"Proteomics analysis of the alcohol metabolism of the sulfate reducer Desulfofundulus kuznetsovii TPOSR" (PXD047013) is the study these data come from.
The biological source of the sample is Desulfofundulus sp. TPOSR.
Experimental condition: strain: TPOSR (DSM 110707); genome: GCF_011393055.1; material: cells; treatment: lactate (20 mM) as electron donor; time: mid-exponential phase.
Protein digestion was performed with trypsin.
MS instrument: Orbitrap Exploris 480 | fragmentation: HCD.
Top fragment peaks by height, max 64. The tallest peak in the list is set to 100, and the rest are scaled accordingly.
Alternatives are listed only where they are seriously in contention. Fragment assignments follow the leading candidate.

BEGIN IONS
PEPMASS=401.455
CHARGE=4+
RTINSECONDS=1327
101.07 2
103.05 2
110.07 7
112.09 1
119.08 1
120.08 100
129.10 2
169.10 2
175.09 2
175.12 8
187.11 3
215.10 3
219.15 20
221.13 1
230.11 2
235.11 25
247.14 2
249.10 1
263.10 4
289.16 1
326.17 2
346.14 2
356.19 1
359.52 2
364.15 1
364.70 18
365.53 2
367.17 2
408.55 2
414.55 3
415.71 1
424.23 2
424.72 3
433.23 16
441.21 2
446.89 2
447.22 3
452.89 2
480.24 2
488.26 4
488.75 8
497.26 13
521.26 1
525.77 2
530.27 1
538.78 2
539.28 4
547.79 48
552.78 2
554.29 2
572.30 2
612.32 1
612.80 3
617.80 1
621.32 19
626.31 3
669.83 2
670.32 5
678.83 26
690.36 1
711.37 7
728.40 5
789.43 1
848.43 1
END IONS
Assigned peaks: y1+ at 175.12, y5+ at 728.40, y5++ at 364.70, y6++ at 433.23, y6+++ at 289.16, y7++ at 497.26, y8++ at 547.79, y8+++ at 365.53, y9++ at 621.32, y9+++ at 414.55, y10++ at 678.83, y10+++ at 452.89, b2+ at 247.14, y5-NH3+ at 711.37, y5-NH3++ at 356.19, y6-NH3+ at 848.43, y6-NH3++ at 424.72, y7-NH3++ at 488.75, y8-H2O++ at 538.78, y8-NH3++ at 539.28, y9-H2O++ at 612.32, y9-NH3++ at 612.80, y10-H2O++ at 669.83, y10-NH3++ at 670.32, a2+ at 219.15, int. VD-CO at 187.11, int. VD at 215.10, int. TQ at 230.11, int. DF-CO at 235.11, int. DF at 263.10, int. DFT-H2O at 346.14, int. DFT at 364.15, int. TQH at 367.17, int. PNWR at 554.29, Imm-Q at 101.07, Imm-H at 110.07, Imm-R-NH3 at 112.09, Imm-F at 120.08
Potential peptides: {"FVDFTQHPNWRR": "very strong, 99%"}
Modified residues: none
Chemical formula: C74H103N23O18
Theoretical neutral mass: 1601.7851 Da
Explained intensity: 89%
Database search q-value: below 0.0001
Observed mass: 1601.791 Da
Residues whose order the peaks leave open: F1-V2, P8-R11